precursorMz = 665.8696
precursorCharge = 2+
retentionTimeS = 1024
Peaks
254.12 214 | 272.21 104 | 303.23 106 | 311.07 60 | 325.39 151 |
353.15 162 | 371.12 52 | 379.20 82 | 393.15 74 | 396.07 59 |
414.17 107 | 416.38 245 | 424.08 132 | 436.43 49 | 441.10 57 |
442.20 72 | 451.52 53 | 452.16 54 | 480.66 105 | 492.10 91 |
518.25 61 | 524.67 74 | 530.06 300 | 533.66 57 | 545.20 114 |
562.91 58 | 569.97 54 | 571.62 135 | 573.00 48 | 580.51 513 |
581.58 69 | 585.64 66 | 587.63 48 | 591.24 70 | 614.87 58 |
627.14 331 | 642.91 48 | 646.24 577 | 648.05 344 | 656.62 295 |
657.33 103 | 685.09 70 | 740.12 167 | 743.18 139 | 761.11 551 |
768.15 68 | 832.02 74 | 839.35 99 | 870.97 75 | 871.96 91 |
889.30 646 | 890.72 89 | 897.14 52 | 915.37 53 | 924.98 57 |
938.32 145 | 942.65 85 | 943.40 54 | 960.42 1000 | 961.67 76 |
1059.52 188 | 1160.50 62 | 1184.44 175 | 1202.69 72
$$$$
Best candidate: GLTVAQDTELRK
Estimated confidence: near certain
Theoretical neutral mass: 1329.7252 Da
Mass error: -0.4 ppm
Backbone bonds with an ion: 10 of 11
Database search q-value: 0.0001
Observed mass: 1329.725 Da
Stretches of unproven order: G1-L2
Fragment assignments: 254.12 is b3-H2O, 272.21 is b3, 303.23 is y2, 353.15 is b4-H2O, 371.12 is b4, 414.17 is a5, 416.38 is y3, 424.08 is b5-H2O, 442.20 is b5, 480.66 is y8 2+, 530.06 is y9 2+, 545.20 is y4, 580.51 is y10 2+, 646.24 is y5, 656.62 is precursor-H2O 2+, 685.09 is b7, 761.11 is y6, 768.15 is b8-H2O, 889.30 is y7, 915.37 is b9, 943.40 is y8-NH3, 960.42 is y8, 1059.52 is y9, 1160.50 is y10, 1184.44 is b11

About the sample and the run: Proteins were cut into peptides with trypsin. Setup: Orbitrap Fusion Lumos, CID. MS2 resolution: low (0.5 m/z tolerance).